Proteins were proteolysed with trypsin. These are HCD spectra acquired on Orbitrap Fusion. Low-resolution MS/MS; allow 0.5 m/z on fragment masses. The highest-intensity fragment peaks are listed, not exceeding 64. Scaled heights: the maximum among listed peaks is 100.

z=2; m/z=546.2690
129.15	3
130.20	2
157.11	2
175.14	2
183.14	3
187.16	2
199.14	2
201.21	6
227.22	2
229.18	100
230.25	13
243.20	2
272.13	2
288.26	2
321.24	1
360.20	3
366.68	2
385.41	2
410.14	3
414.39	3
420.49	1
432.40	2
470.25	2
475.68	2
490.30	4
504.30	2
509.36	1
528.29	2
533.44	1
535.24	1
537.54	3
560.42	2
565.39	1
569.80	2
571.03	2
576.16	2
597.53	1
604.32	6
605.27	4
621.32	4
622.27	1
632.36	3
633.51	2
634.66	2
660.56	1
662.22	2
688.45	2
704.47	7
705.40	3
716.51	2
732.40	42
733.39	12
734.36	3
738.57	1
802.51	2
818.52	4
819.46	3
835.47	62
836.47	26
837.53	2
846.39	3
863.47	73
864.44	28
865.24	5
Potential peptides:
* RGFEGGQMPL (tentative)
Observed mass: 1090.523 Da
Fragment annotation:
a1: 129.15
y2: 229.18
y3: 360.20
b4: 490.30
b6: 604.32
a7: 704.47
b7: 732.40
b7 M+1: 733.39
a8: 835.47
b8-NH3: 846.39
b8: 863.47
b8 M+1: 864.44